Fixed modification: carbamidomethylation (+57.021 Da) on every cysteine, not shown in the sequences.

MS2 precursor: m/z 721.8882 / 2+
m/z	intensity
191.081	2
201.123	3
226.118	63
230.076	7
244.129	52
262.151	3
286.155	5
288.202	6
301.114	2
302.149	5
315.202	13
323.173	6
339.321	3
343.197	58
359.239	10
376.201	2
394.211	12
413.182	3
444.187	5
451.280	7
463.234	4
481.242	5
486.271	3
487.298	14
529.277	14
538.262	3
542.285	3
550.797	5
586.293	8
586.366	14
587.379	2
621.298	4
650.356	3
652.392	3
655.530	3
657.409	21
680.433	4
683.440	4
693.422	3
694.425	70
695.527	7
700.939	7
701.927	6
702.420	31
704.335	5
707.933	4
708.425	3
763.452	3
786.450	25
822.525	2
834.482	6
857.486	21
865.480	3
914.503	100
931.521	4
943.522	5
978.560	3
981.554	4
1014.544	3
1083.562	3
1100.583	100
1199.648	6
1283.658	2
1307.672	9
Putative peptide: [Carbamyl]-SLVWGAEAVQALR (99%)
Modifications: carbamylation on the N-terminus
Formula: C64H103N19O19
Precursor error: -4.1 ppm
Backbone bonds with an ion: 10 of 12
Source protein: tRNA-splicing endonuclease subunit Sen34 (TSEN34, Q9BSV6)
Measured neutral mass: 1441.762 Da
Identified fragments: 288.202 y2; 359.239 y3; 487.298 y4; 586.366 y5; 657.409 y6; 786.450 y7; 857.486 y8; 914.503 y9; 1100.583 y10; 550.797 y10^2; 1199.648 y11; 244.129 b2; 343.197 b3; 529.277 b4; 586.293 b5; 1083.562 y10-17; 542.285 y10-17^2; 226.118 b2-18; 315.202 a3; 286.155 internal VW; 444.187 internal WGAE

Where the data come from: This one is from Homo sapiens. Recorded for this sample: strain: BT-474; material: cultured breast cancer cells; extract: full proteome, hydrophilic strong anion exchange fractionation; fraction: 7. Proteolytic enzyme: trypsin. For these spectra the fragmentation method was HCD.